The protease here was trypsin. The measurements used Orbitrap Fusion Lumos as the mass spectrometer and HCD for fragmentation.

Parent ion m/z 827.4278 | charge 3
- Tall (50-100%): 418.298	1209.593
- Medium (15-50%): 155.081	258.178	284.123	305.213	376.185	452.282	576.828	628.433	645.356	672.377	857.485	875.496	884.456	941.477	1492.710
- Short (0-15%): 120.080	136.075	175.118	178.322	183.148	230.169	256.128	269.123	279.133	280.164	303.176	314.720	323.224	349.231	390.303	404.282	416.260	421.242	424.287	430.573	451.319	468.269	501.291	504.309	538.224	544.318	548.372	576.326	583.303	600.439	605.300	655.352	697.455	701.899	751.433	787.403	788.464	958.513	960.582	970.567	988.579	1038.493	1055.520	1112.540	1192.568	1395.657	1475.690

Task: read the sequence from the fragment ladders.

The precursor m/z of 827.4278 at charge 3+ translates to a neutral mass of 2479.262 Da.

y series (read from the C-terminus; start 19.018, water plus a proton):
y1 175.118: +156.100 = R
y2 303.176: +128.058 = Q
y3 416.260: +113.084 = L/I
y4 544.318: +128.058 = Q
y5 672.377: +128.059 = Q
y6 787.403: +115.026 = D
y7 884.456: +97.053 = P
y8 941.477: +57.021 = G
y9 1055.520: +114.043 = N
y10 1112.540: +57.020 = G
y11 1209.593: +97.053 = P
y 1395.657: +186.064 = possibly W, or A + D, or E + G
y 1492.710: +97.053 = P
Interval from the last y ion to the full peptide (MH+): 987.56 = residues not identified by this step

Reading the b ions from the N-terminus, with a proton (1.007) as the start:
b1 418.298: +417.291 = L/I with the terminal +304.21
b3 628.433: +210.135 = possibly L/I + P
b4 788.464: +160.031 = C(+57.02)
b5 875.496: +87.032 = S
b6 988.579: +113.083 = L/I

Sequence with mass gaps: [+304.2071]-L(210.135 Da)C[+57.0215]SLP(186.064 Da)PGNGPDQQLQR. Read L as L or I.

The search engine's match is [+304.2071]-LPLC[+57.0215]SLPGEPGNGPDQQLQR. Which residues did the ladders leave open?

210.135 Da is PL, whose residues add up to 210.137.
186.064 Da is GE, whose residues add up to 186.064.
The whole peptide comes to 2479.281 Da, against 2479.262 measured.

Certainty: highly likely
Fragment assignments:
- 175.118: y1
- 303.176: y2
- 416.260: y3
- 544.318: y4
- 672.377: y5
- 787.403: y6
- 884.456: y7
- 941.477: y8
- 1055.520: y9
- 1112.540: y10
- 1209.593: y11
- 605.300: y11(2+)
- 1395.657: y13
- 1492.710: y14
- 418.298: b1
- 628.433: b3
- 788.464: b4
- 875.496: b5
- 988.579: b6
- 655.352: y5-NH3
- 1038.493: y9-NH3
- 1192.568: y11-NH3
- 1475.690: y14-NH3
- 857.485: b5-H2O
- 970.567: b6-H2O
- 390.303: a1
- 600.439: a3
- 960.582: a6
- 155.081: PG internal
- 269.123: PGN internal
- 284.123: PGE internal
- 538.224: PGNGPD internal
- 305.213: whole tag